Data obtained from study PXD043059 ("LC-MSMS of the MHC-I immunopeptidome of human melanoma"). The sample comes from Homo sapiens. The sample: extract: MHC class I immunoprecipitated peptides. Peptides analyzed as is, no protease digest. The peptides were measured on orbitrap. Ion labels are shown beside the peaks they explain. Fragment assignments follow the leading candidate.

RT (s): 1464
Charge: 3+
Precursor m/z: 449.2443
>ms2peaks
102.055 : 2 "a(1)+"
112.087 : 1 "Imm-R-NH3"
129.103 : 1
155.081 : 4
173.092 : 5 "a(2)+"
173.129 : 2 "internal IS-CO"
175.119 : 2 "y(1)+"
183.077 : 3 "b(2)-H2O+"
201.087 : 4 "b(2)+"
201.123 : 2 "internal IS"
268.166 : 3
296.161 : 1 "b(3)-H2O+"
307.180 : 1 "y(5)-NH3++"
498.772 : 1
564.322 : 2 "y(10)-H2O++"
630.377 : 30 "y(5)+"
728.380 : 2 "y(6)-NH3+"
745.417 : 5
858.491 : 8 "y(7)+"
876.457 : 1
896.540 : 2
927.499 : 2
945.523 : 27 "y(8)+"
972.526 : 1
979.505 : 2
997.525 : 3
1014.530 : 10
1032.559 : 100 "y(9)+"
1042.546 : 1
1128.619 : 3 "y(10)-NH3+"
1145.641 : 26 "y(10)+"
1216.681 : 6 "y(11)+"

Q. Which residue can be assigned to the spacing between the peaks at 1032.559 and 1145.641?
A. It works out to 113.082, which fits leucine or isoleucine (L/I) (residue mass 113.084).

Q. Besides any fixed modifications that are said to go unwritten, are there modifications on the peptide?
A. No.

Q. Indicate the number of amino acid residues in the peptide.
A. It contains 12 residues.

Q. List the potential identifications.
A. EAISSLDGKNRR
ID confidence: almost certain, 99%
Could also be: none found

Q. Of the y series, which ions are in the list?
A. y1, y5, y7, y8, y9, y10 and y11.

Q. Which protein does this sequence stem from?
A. U3 small nucleolar RNA-associated protein 14 homolog A (UTP14A, Q9BVJ6), residues 48 to 59.